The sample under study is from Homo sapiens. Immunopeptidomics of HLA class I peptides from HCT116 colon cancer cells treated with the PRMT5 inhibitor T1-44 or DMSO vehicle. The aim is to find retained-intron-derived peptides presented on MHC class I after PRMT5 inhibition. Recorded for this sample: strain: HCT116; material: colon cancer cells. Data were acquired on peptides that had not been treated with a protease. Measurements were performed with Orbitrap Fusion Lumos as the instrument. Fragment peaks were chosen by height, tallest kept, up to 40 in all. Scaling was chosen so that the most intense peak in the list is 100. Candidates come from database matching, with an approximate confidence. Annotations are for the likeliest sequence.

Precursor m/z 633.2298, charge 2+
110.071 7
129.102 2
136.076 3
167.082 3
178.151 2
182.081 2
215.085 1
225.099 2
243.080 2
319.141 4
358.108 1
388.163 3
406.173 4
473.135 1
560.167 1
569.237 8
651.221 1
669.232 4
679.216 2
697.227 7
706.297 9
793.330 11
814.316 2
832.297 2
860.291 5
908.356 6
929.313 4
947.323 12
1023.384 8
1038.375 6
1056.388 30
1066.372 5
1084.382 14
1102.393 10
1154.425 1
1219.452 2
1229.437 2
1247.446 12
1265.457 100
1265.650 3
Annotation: 182.08 is y1, 319.14 is y2, 406.17 is y3, 569.24 is y4, 706.30 is y5, 793.33 is y6, 908.36 is y7, 1023.38 is y8, 1154.43 is y9, 243.08 is b2, 358.11 is b3, 473.14 is b4, 560.17 is b5, 697.23 is b6, 860.29 is b7, 947.32 is b8, 1084.38 is b9, 388.16 is y3-H2O, 679.22 is b6-H2O, 929.31 is b8-H2O, 1066.37 is b9-H2O, 215.09 is a2, 669.23 is a6, 832.30 is a7, 1056.39 is a9, 1265.46 is precursor, 225.10 is internal-SH, 110.07 is immonium H, 136.08 is immonium Y
Peptide call: [-17.0265]-QMDDSHYSHY
Probability correct: 0.99
Calculated monoisotopic mass: 1264.4455 Da
Bond coverage: 9 of 9
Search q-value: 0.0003
Species: Homo sapiens
Measured neutral mass: 1264.445 Da
Residues whose order the peaks leave open: none